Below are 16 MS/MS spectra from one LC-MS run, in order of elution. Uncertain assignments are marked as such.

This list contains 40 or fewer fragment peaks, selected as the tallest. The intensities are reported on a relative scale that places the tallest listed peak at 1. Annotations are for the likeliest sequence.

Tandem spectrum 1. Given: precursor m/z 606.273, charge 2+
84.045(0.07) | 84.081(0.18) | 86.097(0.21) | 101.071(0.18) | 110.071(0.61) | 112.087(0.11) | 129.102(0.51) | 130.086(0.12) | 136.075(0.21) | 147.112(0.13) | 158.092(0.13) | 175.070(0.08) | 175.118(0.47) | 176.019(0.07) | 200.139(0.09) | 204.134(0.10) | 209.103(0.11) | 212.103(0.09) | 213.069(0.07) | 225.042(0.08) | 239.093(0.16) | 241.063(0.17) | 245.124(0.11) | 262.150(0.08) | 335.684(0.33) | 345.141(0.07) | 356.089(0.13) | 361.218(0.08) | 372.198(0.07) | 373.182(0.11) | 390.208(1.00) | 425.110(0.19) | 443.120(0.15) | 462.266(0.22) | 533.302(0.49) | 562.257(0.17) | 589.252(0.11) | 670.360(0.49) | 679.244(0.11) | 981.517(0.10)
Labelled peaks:
175.118,y1
262.150,y2
361.218,y3
462.266,y4
533.302,y5
670.360,y6
335.684,y6²⁺
241.063,b2
356.089,b3
443.120,b4
679.244,b6
158.092,y1-NH3
245.124,y2-NH3
425.110,b4-H2O
213.069,a2
209.103,internal HA
110.071,imm H
112.087,imm R-NH3
Rank 1: C[+39.9949]PDSVHATVSR - fair
Observed mass: 1210.531 Da

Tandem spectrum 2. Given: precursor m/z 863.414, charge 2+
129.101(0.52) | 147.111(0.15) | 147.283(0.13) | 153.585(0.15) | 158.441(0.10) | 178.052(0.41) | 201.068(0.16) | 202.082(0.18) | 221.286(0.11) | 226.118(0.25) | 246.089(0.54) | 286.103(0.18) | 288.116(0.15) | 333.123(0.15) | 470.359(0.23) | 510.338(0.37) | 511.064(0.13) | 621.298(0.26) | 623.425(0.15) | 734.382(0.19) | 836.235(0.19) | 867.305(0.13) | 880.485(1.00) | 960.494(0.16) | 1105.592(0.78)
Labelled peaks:
147.111,y1
510.338,y4
880.485,y8
1105.592,y10
246.089,b2
333.123,b3
129.101,y1-H2O
202.082,internal NS
226.118,internal PQ
288.116,internal SEA
621.298,internal PGTDHL
Rank 1: MNSSEAPQPGTDHLLK with an M+1 precursor - good
Share of listed intensity explained: 64%; Observed mass: 1724.813 Da (M+1 peak)

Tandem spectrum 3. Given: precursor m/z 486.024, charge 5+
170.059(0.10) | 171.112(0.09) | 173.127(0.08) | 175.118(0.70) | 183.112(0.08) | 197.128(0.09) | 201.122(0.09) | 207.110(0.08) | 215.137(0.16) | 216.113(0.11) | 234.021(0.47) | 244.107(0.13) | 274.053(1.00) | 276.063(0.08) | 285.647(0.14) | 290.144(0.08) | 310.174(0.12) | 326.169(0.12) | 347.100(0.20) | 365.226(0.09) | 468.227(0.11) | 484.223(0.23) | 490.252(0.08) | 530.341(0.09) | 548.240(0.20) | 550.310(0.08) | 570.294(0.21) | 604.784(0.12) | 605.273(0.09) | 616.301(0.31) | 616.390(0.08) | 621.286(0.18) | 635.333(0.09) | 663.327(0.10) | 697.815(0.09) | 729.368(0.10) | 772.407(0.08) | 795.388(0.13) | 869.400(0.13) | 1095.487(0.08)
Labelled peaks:
175.118,y1
290.144,y2
484.223,y4
621.286,y5
468.227,y8²⁺
1095.487,y9
548.240,y9²⁺
604.784,y10²⁺
697.815,y12²⁺
616.301,b6
729.368,b7
183.112,b2-NH3
347.100,internal AC[+57.0215]D
Rank 1: KATAEDLAAC[+57.0215]DALC[+57.0215]TNVHGHDR with an M+1 precursor - good
Share of listed intensity explained: 37%; Observed mass: 2425.084 Da (M+1 peak)

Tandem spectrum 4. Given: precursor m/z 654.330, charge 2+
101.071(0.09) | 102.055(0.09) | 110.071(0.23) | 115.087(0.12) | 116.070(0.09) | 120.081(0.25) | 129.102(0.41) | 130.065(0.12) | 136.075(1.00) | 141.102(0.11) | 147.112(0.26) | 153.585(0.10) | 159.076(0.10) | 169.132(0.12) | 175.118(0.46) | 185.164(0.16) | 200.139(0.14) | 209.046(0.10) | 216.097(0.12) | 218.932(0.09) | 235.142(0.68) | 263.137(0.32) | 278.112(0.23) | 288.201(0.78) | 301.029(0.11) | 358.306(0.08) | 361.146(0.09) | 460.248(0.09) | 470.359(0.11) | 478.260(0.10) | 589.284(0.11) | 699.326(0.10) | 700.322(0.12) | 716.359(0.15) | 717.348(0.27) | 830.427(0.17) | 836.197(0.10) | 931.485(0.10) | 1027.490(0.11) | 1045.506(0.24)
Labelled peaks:
175.118,y1
288.201,y2
460.248,y4
589.284,y5
717.348,y6
830.427,y7
931.485,y8
263.137,b2
700.322,y6-NH3
235.142,a2
216.097,internal NT
278.112,internal YN
101.071,imm Q
136.075,imm Y
Rank 1: VYNTIQQ[+0.9840]GDLR - good
Share of listed intensity explained: 55%; Observed mass: 1306.645 Da

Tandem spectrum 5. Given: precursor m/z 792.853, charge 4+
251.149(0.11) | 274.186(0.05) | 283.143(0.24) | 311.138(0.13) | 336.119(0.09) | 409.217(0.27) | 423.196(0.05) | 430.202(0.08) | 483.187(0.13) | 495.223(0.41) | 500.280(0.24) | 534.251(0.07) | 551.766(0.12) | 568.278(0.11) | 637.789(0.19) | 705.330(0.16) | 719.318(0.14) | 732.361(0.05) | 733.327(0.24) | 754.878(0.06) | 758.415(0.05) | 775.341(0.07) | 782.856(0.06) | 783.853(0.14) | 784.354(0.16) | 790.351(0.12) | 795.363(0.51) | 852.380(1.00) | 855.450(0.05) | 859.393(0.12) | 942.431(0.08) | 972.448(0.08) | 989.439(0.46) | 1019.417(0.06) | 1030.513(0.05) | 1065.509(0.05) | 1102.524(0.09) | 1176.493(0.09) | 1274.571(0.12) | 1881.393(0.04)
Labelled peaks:
274.186,y2
500.280,y4
859.393,y7
430.202,y7²⁺
1019.417,y8
972.448,b10
Rank 1: TAAQPSHAHAPAPAGAAEMDYTC[+57.0215]PM[+15.9949]DPEVR with an M+3 precursor - tentative
Observed mass: 3167.383 Da (M+3 peak)

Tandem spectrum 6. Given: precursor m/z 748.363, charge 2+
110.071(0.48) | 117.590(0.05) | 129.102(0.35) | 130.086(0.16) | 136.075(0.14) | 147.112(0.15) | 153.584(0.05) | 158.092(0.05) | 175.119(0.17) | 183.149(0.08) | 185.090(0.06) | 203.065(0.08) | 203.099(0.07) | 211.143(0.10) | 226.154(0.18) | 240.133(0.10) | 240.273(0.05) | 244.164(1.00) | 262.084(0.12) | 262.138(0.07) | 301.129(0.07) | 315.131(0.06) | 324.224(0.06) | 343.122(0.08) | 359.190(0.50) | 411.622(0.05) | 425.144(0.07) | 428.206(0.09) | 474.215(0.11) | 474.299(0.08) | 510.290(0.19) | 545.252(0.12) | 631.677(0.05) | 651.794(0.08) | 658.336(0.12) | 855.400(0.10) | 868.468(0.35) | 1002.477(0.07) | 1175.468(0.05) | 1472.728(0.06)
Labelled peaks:
147.112,y1
262.138,y2
359.190,y3
474.215,y4
545.252,y5
658.336,y6
868.468,y8
203.099,b2
129.102,y1-H2O
130.086,y1-NH3
185.090,b2-H2O
324.224,internal PII
425.144,internal M[+15.9949]NY
510.290,internal PIIAD
136.075,imm Y
Rank 1: TTM[+15.9949]NYPIIADPDK with an M+1 precursor - good
Share of listed intensity explained: 43%; Observed mass: 1494.711 Da (M+1 peak)

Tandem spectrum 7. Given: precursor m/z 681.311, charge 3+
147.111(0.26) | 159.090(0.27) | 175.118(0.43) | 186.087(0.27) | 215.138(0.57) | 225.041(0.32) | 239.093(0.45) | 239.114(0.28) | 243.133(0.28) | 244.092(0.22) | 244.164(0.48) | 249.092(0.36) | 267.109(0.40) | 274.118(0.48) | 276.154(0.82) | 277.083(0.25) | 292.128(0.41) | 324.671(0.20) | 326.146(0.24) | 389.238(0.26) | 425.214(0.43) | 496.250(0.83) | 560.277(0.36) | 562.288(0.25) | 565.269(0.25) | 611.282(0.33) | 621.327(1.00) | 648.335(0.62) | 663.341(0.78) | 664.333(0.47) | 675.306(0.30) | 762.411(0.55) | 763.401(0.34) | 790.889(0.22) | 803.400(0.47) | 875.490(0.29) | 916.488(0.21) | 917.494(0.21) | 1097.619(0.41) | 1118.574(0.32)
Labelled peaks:
175.118,y1
560.277,y4
675.306,y5
803.400,y6
916.488,y7
277.083,b2
249.092,a2
159.090,imm W
917.494,y7 13C
Rank 1: M[+15.9949]EWAGQYDQLKDEQQR with an M+1 precursor - fair
Observed mass: 2040.911 Da (M+1 peak)

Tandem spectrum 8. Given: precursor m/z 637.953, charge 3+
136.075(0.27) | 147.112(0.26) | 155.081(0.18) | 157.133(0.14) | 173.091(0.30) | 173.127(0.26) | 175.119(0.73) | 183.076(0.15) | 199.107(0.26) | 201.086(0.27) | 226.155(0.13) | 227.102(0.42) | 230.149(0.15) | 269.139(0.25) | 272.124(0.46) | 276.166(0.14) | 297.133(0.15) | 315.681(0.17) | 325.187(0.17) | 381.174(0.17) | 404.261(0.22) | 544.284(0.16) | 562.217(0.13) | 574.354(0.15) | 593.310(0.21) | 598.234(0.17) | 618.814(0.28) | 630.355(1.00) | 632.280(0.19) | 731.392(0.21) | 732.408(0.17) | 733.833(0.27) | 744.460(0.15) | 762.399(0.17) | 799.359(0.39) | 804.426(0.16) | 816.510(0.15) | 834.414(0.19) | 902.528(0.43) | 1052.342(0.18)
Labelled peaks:
175.119,y1
404.261,y3
630.355,y5
315.681,y5²⁺
618.814,y11²⁺
733.833,y13²⁺
799.359,y14²⁺
297.133,b2-H2O
632.280,prec-NH3³⁺
Rank 1: QWMDDGSPELTPETKR and a sodium ion in place of a proton (+21.982 Da), position not fixed by the fragments - tentative
Observed mass: 1910.837 Da

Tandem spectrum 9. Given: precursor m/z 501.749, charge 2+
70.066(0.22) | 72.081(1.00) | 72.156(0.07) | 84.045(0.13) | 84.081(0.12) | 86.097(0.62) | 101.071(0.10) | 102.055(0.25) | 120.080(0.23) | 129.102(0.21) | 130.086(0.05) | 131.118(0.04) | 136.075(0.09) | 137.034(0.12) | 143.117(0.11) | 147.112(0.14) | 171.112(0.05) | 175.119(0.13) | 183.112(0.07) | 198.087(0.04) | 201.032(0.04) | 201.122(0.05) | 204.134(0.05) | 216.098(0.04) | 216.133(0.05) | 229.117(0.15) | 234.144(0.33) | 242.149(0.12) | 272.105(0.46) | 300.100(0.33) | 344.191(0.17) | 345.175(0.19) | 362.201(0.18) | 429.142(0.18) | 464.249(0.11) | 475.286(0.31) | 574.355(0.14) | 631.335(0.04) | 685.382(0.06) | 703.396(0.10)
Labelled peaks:
147.112,y1
234.144,y2
362.201,y3
475.286,y4
574.355,y5
703.396,y6
201.032,b2
300.100,b3
429.142,b4
129.102,y1-H2O
130.086,y1-NH3
216.133,y2-H2O
344.191,y3-H2O
345.175,y3-NH3
685.382,y6-H2O
272.105,a3
198.087,internal QS-H2O
201.122,internal VE-CO
216.098,internal QS
229.117,internal VE
242.149,internal IQ
72.081,imm V
84.045,imm E-H2O
84.081,imm K-NH3
86.097,imm L/I
101.071,imm Q
102.055,imm E
Rank 1: C[+39.9949]GVEVIQSK - fair
Observed mass: 1001.483 Da

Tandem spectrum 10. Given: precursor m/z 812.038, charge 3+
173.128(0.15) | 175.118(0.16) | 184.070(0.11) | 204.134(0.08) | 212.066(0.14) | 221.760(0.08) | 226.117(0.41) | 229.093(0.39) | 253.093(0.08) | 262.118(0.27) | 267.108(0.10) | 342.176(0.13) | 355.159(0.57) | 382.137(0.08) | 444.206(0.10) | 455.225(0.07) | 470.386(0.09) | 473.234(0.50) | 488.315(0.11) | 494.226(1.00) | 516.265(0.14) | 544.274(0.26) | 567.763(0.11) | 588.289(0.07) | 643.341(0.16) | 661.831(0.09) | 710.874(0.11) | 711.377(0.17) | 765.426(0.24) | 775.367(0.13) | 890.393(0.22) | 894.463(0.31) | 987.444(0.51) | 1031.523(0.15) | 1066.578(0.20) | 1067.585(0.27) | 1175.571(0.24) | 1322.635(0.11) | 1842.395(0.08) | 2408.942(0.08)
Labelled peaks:
175.118,y1
488.315,y4
765.426,y6
894.463,y7
1031.523,y8
516.265,y8²⁺
1175.571,y10
588.289,y10²⁺
1322.635,y11
661.831,y11²⁺
229.093,b2
342.176,b3
212.066,b2-NH3
Rank 1: NNIDHETDATFGSHENYLVTR with an M+1 precursor - good
Share of listed intensity explained: 28%; Observed mass: 2433.092 Da (M+1 peak)

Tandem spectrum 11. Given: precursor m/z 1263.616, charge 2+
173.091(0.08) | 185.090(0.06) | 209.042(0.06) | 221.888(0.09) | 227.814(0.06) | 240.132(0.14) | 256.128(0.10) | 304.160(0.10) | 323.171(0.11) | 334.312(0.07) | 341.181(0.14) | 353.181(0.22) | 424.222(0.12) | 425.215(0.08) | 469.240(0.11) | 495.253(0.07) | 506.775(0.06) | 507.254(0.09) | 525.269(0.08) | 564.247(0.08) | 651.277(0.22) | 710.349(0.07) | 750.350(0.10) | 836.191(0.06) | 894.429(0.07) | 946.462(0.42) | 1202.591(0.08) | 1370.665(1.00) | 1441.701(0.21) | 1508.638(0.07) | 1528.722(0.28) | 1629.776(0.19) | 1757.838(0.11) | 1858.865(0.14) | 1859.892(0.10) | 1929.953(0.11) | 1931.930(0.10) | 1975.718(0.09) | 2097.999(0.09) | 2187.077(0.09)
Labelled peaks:
304.160,y2
564.247,y4
651.277,y5
750.350,y6
946.462,y8
1202.591,y11
1370.665,y13
1441.701,y14
1528.722,y15
1629.776,y16
1757.838,y17
1858.865,y18
1929.953,y19
2097.999,y21
173.091,b2
341.181,b4
525.269,b6
323.171,b4-H2O
507.254,b6-H2O
185.090,internal PS
240.132,internal AAP
256.128,internal APS
353.181,internal APSP
425.215,internal PAGAQ
469.240,internal PAATQ
Rank 1: TAAPSPAATQTSAPAGAQPVVSMEER with an M+1 precursor - firm
Share of listed intensity explained: 79%; Observed mass: 2525.217 Da (M+1 peak)

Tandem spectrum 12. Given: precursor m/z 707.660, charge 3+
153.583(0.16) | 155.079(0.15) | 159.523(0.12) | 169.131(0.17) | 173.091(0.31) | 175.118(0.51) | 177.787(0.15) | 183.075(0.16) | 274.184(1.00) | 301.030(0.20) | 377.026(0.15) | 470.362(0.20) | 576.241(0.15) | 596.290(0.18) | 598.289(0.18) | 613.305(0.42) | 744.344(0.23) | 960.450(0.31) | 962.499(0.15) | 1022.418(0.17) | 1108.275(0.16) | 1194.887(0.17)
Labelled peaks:
175.118,y1
274.184,y2
613.305,y5
744.344,y6
1022.418,y8
576.241,y9²⁺
960.450,y17²⁺
183.075,b2-H2O
598.289,b12-H2O²⁺
173.091,a2
Rank 1: EANGALRGTVEDYMSHDVR with an M+1 precursor - fair; else EAN[+0.9840]GALRGTVEDYMSHDVR - speculative
The extra dalton could be deamidation or an isotope peak.
Observed mass: 2119.958 Da (M+1 peak)

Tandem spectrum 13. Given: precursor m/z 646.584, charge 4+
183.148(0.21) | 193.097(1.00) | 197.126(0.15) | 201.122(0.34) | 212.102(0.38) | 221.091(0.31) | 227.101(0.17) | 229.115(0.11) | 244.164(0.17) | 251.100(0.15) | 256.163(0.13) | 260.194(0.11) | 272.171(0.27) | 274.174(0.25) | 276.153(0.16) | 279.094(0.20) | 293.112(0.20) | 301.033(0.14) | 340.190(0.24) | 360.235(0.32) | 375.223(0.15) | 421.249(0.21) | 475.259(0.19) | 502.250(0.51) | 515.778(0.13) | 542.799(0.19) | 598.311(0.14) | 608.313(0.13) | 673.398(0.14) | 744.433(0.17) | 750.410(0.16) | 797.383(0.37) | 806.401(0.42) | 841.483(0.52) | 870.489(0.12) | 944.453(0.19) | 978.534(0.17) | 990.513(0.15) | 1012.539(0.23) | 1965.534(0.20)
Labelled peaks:
360.235,y3
475.259,y4
744.433,y7
841.483,y8
421.249,y8²⁺
1012.539,y10
750.410,b7
978.534,b9
598.311,y12-NH3²⁺
Rank 1: APNKPLEVEIDYEAGNPVAVDGKR with an M+2 precursor - good
Share of listed intensity explained: 22%; Observed mass: 2582.307 Da (M+2 peak)

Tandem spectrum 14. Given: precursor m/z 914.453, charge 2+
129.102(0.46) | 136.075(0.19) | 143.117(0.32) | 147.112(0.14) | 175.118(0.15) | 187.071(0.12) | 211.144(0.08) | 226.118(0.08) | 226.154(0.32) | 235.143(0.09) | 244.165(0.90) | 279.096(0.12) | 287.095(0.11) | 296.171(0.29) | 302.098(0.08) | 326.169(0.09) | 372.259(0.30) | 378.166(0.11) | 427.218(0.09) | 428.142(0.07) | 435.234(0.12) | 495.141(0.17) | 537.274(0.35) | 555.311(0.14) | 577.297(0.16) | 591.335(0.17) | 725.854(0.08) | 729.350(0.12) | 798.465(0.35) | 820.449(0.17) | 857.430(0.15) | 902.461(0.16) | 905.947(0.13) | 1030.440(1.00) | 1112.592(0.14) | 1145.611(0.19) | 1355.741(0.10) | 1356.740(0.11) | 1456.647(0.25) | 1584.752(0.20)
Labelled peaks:
147.112,y1
244.165,y2
372.259,y3
798.465,y7
1145.611,y10
1355.741,y12
187.071,b2
302.098,b3
1030.440,b10
1456.647,b14
1584.752,b15
129.102,y1-H2O
226.154,y2-H2O
905.947,prec-NH3²⁺
211.144,internal PL
287.095,internal DGN
427.218,internal PLTD
555.311,internal PLTDK
1356.740,y12 13C
Rank 1: DADGNPLPIDPLTDKPK with a sodium ion in place of a proton (+21.982 Da) (unlocalised) - good
Observed mass: 1826.891 Da

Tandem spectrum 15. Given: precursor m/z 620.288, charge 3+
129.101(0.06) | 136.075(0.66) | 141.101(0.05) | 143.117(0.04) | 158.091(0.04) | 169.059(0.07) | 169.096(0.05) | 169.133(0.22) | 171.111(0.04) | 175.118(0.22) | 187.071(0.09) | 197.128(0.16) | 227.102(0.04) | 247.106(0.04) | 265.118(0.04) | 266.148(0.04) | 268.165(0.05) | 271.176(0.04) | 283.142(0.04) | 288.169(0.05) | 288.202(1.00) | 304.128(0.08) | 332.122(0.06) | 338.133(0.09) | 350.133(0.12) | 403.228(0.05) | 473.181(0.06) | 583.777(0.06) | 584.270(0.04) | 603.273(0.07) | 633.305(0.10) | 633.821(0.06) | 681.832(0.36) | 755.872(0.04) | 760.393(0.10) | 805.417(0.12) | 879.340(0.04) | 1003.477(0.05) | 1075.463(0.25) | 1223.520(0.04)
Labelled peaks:
175.118,y1
288.202,y2
403.228,y3
266.148,y4²⁺
760.393,y6
583.777,y10²⁺
633.305,y11²⁺
681.832,y12²⁺
187.071,b2
350.133,b3
158.091,y1-NH3
271.176,y2-NH3
169.059,b2-H2O
332.122,b3-H2O
141.101,internal AP-CO
143.117,internal VA-CO
169.096,internal AP
169.133,internal PV-CO
171.111,internal VA
197.128,internal PV
268.165,internal PVA
603.273,internal PVAPTD[+21.9819]
136.075,imm Y
Rank 1: EGYFPVAPTDTQQDIR with a sodium ion in place of a proton (+21.982 Da) (unlocalised) - good
Observed mass: 1857.842 Da

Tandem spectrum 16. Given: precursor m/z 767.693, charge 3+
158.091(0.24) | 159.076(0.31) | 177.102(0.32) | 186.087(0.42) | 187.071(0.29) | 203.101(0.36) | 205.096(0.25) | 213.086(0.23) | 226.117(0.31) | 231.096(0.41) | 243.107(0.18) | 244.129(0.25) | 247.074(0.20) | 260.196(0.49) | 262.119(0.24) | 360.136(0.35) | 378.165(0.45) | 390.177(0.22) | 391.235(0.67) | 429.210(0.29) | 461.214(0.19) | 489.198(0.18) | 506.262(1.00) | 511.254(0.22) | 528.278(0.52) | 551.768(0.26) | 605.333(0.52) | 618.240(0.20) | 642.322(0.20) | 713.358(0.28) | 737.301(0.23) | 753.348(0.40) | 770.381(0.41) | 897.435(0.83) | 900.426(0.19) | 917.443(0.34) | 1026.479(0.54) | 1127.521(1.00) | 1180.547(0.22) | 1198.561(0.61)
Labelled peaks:
260.196,y2
391.235,y3
506.262,y4
605.333,y5
897.435,y7
1026.479,y8
1127.521,y9
1198.561,y10
187.071,b2
429.210,b4
528.278,b5
642.322,b6
713.358,b7
770.381,b8
917.443,b9
551.768,b11²⁺
1180.547,y10-H2O
511.254,b5-NH3
753.348,b8-NH3
900.426,b9-NH3
159.076,a2
158.091,internal NA-CO
177.102,internal GF-CO
186.087,internal NA
203.101,internal TE-CO
205.096,internal GF
213.086,internal TE-H2O
231.096,internal TE
243.107,internal NAG
244.129,internal DK
247.074,internal DM
262.119,internal FN
360.136,internal TEE
378.165,internal YVD
390.177,internal NAGF
Rank 1: ADKNVNAGFNAATEEYVDMIK with an M+1 precursor - fair; else ADKNVNAGFN[+0.9840]AATEEYVDMIK - speculative
The extra dalton could be deamidation or an isotope peak.
Observed mass: 2300.057 Da (M+1 peak)

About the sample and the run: The biological material was derived from Nitrospira moscoviensis. Sample conditions: run type: fraction series; strain: M-1; genome: NZ_CP011801.1; material: cells; medium: NOB mineral salts medium with nitrite; setting: membrane bioreactor, steady state; extract: soluble protein fraction, high pH reversed-phase fractionated; fraction: high pH fraction 3. The protease used was trypsin. Acquisition was done on Q Exactive.